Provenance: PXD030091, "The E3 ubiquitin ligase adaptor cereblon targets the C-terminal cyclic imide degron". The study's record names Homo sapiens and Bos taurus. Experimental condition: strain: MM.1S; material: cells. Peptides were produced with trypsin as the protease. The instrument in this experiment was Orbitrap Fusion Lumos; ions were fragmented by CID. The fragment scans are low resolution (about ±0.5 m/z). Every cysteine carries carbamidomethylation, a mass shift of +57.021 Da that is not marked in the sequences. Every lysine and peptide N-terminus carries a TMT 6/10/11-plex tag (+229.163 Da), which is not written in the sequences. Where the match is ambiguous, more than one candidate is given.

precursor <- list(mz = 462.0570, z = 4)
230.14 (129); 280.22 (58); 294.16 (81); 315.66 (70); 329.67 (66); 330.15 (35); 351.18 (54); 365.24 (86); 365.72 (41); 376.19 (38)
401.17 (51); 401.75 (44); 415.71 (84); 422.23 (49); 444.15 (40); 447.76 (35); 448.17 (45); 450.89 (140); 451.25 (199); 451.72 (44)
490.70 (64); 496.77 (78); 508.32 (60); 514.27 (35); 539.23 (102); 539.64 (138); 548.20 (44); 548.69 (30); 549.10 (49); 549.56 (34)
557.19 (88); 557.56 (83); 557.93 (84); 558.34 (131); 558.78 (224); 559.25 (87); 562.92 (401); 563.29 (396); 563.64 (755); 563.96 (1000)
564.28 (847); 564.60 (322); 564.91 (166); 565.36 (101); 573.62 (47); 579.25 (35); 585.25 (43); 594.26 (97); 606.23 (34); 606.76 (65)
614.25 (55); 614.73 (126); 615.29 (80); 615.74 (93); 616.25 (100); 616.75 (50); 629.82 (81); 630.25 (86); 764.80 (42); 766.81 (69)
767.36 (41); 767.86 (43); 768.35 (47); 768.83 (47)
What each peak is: 558.78 -> y7++; 594.26 -> y8++; 557.19 -> b8++; 630.25 -> y9++; 365.24 -> b3++; 294.16 -> b1++; 376.19 -> y1+
Best hit: KAAGGATPKK - probable, 90%
Precursor mass error: -1.6 ppm
Share of listed intensity explained: 9%
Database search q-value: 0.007
From protein: Histone H1.2 (H1-2, P16403)
Taxon: Homo sapiens
Order not shown by the fragments: G4-P8